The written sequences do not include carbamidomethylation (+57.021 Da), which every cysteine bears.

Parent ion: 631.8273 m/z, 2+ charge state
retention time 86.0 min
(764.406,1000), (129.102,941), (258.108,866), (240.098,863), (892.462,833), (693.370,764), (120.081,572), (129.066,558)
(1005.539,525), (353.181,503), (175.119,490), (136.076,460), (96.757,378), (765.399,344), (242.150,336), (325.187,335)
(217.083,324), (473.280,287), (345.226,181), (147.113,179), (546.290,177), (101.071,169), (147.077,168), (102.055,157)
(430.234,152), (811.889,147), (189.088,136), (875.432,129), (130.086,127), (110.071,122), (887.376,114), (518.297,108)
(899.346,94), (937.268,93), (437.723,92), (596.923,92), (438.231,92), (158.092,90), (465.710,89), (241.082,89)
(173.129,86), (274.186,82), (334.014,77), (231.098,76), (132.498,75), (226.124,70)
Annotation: imm. Q 101.071; a1 102.055; internal AG 129.066; imm. Y 136.076; y1-NH3 158.092; y1 175.119; b2-H2O 240.098; b2-NH3 241.082; internal QI 242.150; b2 258.108; y2 274.186; y3 345.226; b3-H2O 353.181; y4 473.280; y6 693.370; y7 764.406; y8-NH3 875.432; y8 892.462; y9 1005.539
Best candidate: EQIQAGYQAVR
Posterior probability: 99%
Precursor error: -1.1 ppm
Bond coverage: 8 of 10
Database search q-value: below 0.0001
Order not shown by the fragments: E1-Q2, G6-Y7

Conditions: The material is from Trichoplax sp. H2. The digest was prepared with trypsin. Instrument: Q Exactive, HCD.